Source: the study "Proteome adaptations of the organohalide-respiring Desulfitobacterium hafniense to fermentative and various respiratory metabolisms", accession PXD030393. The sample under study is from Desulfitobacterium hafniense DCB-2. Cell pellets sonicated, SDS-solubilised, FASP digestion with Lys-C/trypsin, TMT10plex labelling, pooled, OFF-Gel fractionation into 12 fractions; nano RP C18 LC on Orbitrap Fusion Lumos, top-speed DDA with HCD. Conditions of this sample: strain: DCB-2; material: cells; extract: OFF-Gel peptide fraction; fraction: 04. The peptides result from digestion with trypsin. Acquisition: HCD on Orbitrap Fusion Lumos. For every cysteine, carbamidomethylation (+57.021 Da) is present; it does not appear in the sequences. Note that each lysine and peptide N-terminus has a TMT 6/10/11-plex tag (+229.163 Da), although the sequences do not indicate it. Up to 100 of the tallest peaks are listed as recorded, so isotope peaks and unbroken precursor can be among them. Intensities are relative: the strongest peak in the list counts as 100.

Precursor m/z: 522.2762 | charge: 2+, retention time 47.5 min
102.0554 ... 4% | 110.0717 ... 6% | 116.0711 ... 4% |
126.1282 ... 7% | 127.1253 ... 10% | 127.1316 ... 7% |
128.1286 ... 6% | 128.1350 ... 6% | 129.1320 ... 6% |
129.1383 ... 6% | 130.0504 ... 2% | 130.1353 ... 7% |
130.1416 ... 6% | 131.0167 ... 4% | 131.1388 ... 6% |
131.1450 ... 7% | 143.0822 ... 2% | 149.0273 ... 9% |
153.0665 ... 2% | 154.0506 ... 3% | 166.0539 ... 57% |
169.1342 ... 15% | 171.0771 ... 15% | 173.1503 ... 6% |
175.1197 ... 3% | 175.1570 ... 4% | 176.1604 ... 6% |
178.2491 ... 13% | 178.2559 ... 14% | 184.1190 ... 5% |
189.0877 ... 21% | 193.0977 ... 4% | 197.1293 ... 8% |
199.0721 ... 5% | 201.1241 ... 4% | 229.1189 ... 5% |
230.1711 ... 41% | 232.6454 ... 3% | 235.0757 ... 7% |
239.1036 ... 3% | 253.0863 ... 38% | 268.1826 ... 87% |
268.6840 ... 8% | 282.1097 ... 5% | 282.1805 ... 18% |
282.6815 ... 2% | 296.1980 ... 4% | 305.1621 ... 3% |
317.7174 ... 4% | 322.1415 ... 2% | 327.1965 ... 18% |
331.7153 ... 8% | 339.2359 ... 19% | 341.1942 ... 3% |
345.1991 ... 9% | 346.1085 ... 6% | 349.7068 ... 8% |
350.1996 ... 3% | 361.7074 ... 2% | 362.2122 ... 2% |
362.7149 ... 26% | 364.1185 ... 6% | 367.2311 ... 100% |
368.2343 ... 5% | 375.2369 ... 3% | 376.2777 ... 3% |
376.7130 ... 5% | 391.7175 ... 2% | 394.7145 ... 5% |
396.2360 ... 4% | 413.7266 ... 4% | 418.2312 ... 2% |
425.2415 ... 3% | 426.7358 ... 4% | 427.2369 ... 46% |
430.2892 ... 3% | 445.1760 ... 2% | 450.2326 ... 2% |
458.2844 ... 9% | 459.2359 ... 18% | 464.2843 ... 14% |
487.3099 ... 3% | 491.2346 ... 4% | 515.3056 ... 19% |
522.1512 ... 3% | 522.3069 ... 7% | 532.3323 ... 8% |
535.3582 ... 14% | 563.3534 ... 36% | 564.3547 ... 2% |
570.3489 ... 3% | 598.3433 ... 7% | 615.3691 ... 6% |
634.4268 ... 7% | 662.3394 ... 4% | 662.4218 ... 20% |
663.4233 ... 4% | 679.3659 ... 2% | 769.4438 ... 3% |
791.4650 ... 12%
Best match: HPVVESM[+15.9949]
Est. probability: 99%
Lower-ranked matches: none found
PTMs: oxidation on M7 | Chemical formula: C42[13C]4H75N10[15N]O14S | Explained intensity: 49% | From protein: DNA mismatch repair protein MutS (mutS, Q24X61) | Position in protein: 583-589 | Protein's organism: Desulfitobacterium hafniense | Residues whose order the peaks leave open: none
Fragment assignments:
mz,ion
102.0554,immonium E
110.0717,immonium H
126.1282,tag reporter
127.1253,tag reporter
127.1316,tag reporter
128.1286,tag reporter
128.1350,tag reporter
129.1320,tag reporter
129.1383,tag reporter
130.1353,tag reporter
130.1416,tag reporter
131.1388,tag reporter
131.1450,tag reporter
166.0539,y1+
189.0877,y2-CH4SO+
230.1711,cleaved tag
235.0757,y2-H2O+
253.0863,y2+
296.1980,int(PVV)
331.7153,b4++
339.2359,a1+
364.1185,y3-H2O+
367.2311,b1+
368.2343,b1+ M+1
396.2360,b5++
425.2415,int(PVVE)
464.2843,b2+
535.3582,a3+
563.3534,b3+
564.3547,b3+ M+1
634.4268,a4+
662.4218,b4+
663.4233,b4+ M+1
791.4650,b5+